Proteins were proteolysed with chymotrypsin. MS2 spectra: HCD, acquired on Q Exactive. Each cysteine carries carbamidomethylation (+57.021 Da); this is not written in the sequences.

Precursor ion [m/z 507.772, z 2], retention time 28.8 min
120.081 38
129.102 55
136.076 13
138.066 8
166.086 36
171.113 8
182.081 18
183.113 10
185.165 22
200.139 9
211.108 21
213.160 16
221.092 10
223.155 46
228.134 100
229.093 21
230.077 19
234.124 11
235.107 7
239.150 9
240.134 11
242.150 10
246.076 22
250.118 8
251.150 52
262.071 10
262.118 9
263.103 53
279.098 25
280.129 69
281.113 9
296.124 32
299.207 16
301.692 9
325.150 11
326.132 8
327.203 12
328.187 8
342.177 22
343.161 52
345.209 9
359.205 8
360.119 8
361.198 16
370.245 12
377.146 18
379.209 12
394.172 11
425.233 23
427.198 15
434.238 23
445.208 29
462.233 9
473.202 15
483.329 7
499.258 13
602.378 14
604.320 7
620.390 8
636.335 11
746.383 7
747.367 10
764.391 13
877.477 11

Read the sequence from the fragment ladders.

A precursor at m/z 507.772 with charge 2+ means a neutral mass of 1013.529 Da.

y ions read from the C-terminal end; the starting point is water plus a proton (19.018):
y1 166.086: +147.068 = F
y2 281.113: +115.027 = D
y(n) 636.335: +355.222 = residues not identified by this step
y(n) 764.391: +128.056 = Q
y(n) 877.477: +113.086 = L/I
Taking the last y ion from MH+ leaves 137.06 = H

Stepping through the b ions from the N-terminus, beginning from a proton (1.007):
b2 251.150: +250.143 = a gap that may be H + L/I (this step gives no order)
b3 379.209: +128.059 = Q
b5 620.390: +241.181 = a gap that may be K + L/I (this step gives no order)
Beyond the last b ion, up to the whole peptide (MH+, less water): 376.14 = residues not identified by this step

Across the two ladders, b 620.390 to the complement of y 281.113: 114.04 = N

Reading, N- to C-terminus: HLQ(241.181 Da)NDF (unresolved stretches are given as masses). Mass does not tell L from I, so L stands for either.

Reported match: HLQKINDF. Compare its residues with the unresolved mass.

241.181: KI, 241.179 by calculation
The peptide's calculated mass is 1013.529 Da.

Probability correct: 0.99
Annotation: y1 (166.086) | y2 (281.113) | y5 (636.335) | y6 (764.391) | y7 (877.477) | b2 (251.150) | b3 (379.209) | b5 (620.390) | b7(2+) (425.233) | y2-H2O (263.103) | y3-H2O (377.146) | y6-H2O (746.383) | y6-NH3 (747.367) | b3-H2O (361.198) | b5-H2O (602.378) | b5-H2O(2+) (301.692) | b6-NH3(2+) (359.205) | a2 (223.155) | parent-NH3(2+) (499.258) | internal IND (343.161) | internal LQK (370.245) | internal LQKI (483.329) | immonium F (120.081)